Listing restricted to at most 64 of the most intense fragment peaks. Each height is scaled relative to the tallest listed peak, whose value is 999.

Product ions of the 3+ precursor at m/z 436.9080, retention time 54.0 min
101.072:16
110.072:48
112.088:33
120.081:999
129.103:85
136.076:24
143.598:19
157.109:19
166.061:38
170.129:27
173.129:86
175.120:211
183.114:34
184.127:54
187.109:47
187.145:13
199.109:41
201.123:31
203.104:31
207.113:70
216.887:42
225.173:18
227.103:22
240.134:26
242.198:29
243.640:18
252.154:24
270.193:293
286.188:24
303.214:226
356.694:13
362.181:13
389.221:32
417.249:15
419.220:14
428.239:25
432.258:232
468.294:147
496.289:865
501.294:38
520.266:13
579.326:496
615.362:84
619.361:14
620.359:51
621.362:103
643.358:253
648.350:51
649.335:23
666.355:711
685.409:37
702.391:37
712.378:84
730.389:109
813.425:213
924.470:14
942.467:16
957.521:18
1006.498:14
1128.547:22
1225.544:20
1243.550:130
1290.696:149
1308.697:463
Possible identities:
1) RLPEFSFEKR, 0.99
Molecular formula: C60H93N17O16; Calculated monoisotopic mass: 1307.6986 Da; Precursor mass error: +2.7 ppm; Explained intensity: 75%; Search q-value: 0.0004; Source protein: Endoplasmic reticulum junction formation protein lunapark (LNPK, Q9C0E8); Residues: 316-325; Residues the ladder does not order: R1-L2
Labelled peaks:
112.09 → immonium R-NH3
120.08 → immonium F
143.60 → y2-NH3++
157.11 → y1-H2O
175.12 → y1
184.13 → b3++
199.11 → PE-CO internal
227.10 → PE internal
240.13 → b4-NH3++
242.20 → a2
270.19 → b2
286.19 → y2-NH3
303.21 → y2
356.69 → b6-H2O++
432.26 → y3
468.29 → a4
496.29 → b4
520.27 → y8++
579.33 → y4
615.36 → a5
643.36 → b5
648.35 → y5-H2O
649.34 → y5-NH3
666.36 → y5
702.39 → a6
712.38 → b6-H2O
730.39 → b6
813.43 → y6
942.47 → y7
1006.50 → b8

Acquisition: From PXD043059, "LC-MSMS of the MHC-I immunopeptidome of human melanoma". Organism of origin: Homo sapiens. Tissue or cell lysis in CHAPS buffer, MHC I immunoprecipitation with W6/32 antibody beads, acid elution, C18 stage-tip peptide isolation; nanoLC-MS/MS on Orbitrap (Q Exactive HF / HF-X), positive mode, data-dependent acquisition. Experimental condition: extract: MHC class I immunoprecipitated peptides. Undigested sample; no protease applied.